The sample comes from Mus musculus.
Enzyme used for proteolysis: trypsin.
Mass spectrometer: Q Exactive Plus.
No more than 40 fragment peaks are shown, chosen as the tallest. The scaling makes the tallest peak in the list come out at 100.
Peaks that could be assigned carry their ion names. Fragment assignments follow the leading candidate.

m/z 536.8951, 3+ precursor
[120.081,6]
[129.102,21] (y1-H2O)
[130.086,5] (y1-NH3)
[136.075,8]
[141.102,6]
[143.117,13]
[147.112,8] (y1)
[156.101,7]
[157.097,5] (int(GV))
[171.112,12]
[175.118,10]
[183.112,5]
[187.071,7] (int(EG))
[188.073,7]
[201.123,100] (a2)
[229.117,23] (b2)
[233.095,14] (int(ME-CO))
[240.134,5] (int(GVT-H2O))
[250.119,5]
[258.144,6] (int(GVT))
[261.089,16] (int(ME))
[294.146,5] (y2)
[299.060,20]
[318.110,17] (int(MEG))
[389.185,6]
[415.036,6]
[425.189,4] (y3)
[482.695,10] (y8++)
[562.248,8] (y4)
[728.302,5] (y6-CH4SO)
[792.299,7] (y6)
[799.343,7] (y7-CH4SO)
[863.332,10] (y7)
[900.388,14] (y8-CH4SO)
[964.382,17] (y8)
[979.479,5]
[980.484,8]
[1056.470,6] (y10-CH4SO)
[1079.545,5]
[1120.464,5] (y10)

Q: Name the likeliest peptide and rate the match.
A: {"DIMEGVTADDHMM[Oxidation]K": "90%", "DIMEGVTADDHM[Oxidation]MK": "5%"}
Positional isomers that this scan does not fully resolve.